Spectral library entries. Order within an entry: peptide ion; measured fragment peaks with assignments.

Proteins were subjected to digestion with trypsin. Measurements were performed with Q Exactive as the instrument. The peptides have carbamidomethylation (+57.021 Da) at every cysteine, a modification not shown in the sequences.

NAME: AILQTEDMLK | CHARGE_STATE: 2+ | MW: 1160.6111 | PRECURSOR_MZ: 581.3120
|m/z|intensity|annotation|
|---:|---:|---:|
|86.097|100.0|imm L/I|
|157.134|68.4|a2|
|185.128|40.1|b2|
|97.138|19.6||
|977.490|19.2|y8|
|736.357|14.1|y6|
|242.150|12.6|LQ internal|
|130.086|6.3|y1-17|
|147.113|6.1|y1|
|346.123|5.5|TED internal|
|846.407|5.4|y7-18|
|457.153|5.4||
|101.071|5.2|imm Q|
|84.045|5.2|imm E-18|
|864.400|5.1|y7|
|131.118|5.0||
|303.176|4.5||
|978.522|4.1||
|503.258|4.1||
|225.123|4.0||
|391.236|3.7|y3|
|576.104|3.5||
|506.260|3.5|y4|
|149.541|3.3||
|277.472|3.2||
|99.698|3.2||
Est. probability: 99%